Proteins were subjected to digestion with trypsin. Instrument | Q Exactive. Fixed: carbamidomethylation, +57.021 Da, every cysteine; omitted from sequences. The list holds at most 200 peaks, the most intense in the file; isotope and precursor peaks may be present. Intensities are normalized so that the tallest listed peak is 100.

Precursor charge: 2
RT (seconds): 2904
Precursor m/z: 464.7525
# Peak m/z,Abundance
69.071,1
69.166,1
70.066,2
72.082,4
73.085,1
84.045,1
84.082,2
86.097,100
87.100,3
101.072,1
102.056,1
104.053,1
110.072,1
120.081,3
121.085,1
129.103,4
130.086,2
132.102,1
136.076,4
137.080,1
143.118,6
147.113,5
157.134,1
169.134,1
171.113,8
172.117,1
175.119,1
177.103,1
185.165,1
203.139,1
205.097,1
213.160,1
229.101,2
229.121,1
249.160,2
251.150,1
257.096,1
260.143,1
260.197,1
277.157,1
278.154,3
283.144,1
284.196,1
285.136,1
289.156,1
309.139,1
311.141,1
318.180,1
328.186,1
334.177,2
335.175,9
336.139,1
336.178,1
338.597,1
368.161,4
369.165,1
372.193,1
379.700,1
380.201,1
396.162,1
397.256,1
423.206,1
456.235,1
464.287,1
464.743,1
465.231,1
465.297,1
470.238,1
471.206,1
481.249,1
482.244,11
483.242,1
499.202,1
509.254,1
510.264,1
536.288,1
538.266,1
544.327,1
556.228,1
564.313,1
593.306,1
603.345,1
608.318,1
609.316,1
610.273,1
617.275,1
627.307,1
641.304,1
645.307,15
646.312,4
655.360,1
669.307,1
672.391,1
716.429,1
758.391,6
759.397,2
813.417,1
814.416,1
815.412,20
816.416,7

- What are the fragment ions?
  147.113 y1, 278.154 y2, 335.175 y3, 482.244 y4, 645.307 y5, 758.391 y6, 379.700 y6(2+), 815.412 y7, 171.113 b2, 284.196 b3, 129.103 y1-18, 130.086 y1-17, 260.143 y2-18, 143.118 a2, 456.235 parent-17(2+), 177.103 int(FG-28), 205.097 int(FG), 249.160 int(IY-28), 277.157 int(IY), 283.144 int(YF-28), 311.141 int(YF), 334.177 int(GIY), 336.139 int(FGM), 368.161 int(YFG), 481.249 int(GIYF), 499.202 int(YFGM), 84.082 immonium K-17, 86.097 immonium L/I, 104.053 immonium M, 120.081 immonium F, 136.076 immonium Y, 87.100 immonium L/I iso1, 137.080 immonium Y iso1, 172.117 b2 iso1, 336.178 y3 iso1, 369.165 int(YFG) iso1, 483.242 y4 iso1, 646.312 y5 iso1, 759.397 y6 iso1, 816.416 y7 iso1

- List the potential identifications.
  - LGIYFGMK (0.99)

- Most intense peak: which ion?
  You are looking at immonium L/I at m/z 86.097, which corresponds to the immonium ion of leucine or isoleucine.

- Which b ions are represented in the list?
  b2 and b3.

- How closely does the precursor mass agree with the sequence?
  The error is +1.8 ppm, given a calculated m/z of 464.7517.